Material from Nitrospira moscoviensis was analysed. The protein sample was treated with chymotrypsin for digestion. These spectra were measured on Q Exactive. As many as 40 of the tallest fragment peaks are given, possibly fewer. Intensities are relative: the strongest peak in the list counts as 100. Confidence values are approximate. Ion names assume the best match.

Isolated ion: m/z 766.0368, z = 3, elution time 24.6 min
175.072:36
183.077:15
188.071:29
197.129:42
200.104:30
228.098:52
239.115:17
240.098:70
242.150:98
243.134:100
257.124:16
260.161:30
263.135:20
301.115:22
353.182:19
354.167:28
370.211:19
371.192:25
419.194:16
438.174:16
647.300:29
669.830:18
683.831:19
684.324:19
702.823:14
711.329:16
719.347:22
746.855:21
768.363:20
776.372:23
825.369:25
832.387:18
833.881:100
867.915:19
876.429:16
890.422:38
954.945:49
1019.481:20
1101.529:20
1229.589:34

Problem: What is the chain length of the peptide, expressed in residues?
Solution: Number of residues: 21.

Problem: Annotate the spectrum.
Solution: 833.881 is b16++, 243.134 is y2-NH3, 242.150 is y2-H2O, 228.098 is b3-H2O, 954.945 is b18++, 890.422 is b17++, 175.072 is b2, 1229.589 is b12, 260.161 is y2, 200.104 is internal AQ, 825.369 is b16-NH3++, 371.192 is y3-NH3, 776.372 is b15++, 301.115 is internal QGD, 719.347 is b14++, 1101.529 is b11, 683.831 is b13++, 370.211 is y3-H2O, 257.124 is internal QQ, 438.174 is internal HAND

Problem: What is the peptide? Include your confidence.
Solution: SSAQGDLSRAQQHANDLEQQL, probability 0.99

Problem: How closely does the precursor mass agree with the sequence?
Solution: Computed m/z 766.0353, giving +2.0 ppm error.